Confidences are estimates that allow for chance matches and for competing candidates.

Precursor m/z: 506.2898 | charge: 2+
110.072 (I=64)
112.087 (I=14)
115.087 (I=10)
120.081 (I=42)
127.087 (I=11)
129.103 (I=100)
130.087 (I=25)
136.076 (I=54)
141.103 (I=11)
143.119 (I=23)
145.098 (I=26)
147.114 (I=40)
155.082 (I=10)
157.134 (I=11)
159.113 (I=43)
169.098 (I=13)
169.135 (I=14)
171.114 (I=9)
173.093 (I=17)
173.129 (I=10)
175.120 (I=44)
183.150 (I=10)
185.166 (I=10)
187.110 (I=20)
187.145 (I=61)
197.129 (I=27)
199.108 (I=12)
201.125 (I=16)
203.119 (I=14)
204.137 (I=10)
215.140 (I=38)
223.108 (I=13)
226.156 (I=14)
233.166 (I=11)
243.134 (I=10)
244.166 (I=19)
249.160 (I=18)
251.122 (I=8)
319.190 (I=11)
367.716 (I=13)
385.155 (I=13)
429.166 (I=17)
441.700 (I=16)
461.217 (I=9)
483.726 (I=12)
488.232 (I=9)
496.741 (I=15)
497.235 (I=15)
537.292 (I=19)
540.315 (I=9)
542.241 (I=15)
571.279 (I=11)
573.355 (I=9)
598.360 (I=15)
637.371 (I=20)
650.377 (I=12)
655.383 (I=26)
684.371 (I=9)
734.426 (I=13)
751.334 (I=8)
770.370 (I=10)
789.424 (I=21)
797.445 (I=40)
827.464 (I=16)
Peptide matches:
  YIPPPQAPK as its M+1 isotope - 0.85
  TIFIAHGPR - 0.10
Modified residues: none
Formula: C49H75N11O12
Calculated monoisotopic mass: 1009.5597 Da
Matched intensity: 26%
Observed mass: 1010.565 Da (M+1 peak)
Annotation for the first candidate:
129.103,y1-H2O
136.076,immonium Y
147.114,y1
130.087,y1-NH3
637.371,y6
244.166,y2
249.160,a2
226.156,y2-H2O
367.716,y7++
734.426,y7
319.190,y6++
540.315,y5

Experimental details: Protease: trypsin. Precursor fragmentation: HCD.